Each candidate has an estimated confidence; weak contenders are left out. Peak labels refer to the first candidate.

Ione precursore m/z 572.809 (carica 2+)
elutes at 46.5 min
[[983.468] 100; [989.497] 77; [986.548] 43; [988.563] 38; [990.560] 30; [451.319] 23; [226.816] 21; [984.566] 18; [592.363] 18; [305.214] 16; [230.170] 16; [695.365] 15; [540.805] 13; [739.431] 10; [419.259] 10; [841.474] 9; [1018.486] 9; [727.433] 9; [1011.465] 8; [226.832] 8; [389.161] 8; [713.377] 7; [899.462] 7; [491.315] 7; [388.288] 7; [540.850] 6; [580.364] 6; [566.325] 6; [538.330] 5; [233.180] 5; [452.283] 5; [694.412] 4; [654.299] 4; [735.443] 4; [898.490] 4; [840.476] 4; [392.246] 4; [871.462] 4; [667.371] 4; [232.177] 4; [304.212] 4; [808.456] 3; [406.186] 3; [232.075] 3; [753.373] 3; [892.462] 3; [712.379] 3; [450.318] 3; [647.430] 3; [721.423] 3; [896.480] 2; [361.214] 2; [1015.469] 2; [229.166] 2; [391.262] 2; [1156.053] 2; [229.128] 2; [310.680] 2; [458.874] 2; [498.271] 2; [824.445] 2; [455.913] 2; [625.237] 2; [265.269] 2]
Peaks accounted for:
mz,ion
406.186,y3 +C(+57.02)AR
654.299,y5 +TF
753.373,y6 +V
392.246,b1 +(+304.21)-S
491.315,b2 +V
592.363,b3 +T
739.431,b4 +F
899.462,b5 +C(+57.02)
229.128,y2-NH3
389.161,y3-NH3
721.423,b4-H2O
871.462,a5
305.214,whole tag
Possible sequences:
* (+304.21)-SVTFC(+57.02)AR	90%

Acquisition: Enzyme: trypsin. Instrument: Orbitrap Fusion Lumos.